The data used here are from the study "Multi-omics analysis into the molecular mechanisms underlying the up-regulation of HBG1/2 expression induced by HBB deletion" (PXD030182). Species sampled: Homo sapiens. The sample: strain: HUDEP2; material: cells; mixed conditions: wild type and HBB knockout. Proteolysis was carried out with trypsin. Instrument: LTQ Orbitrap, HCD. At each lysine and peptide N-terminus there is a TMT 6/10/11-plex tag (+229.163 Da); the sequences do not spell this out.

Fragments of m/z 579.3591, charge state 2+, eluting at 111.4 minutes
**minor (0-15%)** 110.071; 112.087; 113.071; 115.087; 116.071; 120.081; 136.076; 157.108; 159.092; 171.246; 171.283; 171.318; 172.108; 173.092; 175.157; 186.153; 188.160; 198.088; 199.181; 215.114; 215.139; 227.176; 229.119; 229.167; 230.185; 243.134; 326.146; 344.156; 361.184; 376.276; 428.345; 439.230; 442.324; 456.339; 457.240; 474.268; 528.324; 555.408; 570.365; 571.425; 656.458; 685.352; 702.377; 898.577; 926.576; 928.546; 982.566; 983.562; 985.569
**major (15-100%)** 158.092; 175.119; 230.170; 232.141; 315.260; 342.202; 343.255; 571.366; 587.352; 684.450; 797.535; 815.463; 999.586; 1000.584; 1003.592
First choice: ILDLLEGR - 0.99
Elemental formula: C49[13C]4H93N12[15N]O15 | Mass error: +1.5 ppm | Intensity explained: 74% | Bonds covered: 7 of 7 | Taxon: Homo sapiens | Order not fixed by the main ion series: none
Labelled peaks:
112.087,imm R-NH3
157.108,y1-H2O
158.092,y1-NH3
175.119,y1
199.181,int(LL-CO)
215.114,y2-NH3
215.139,int(LE-CO)
227.176,int(LL)
229.119,int(LD)
230.170,cleaved tag
232.141,y2
243.134,int(LE)
315.260,a1
342.202,int(LDL)
343.255,b1
344.156,y3-NH3
361.184,y3
428.345,a2
456.339,b2
457.240,y4-NH3
474.268,y4
571.366,b3
587.352,y5
656.458,a4
684.450,b4
685.352,y6-NH3
702.377,y6
797.535,b5
815.463,y7
898.577,a6
926.576,b6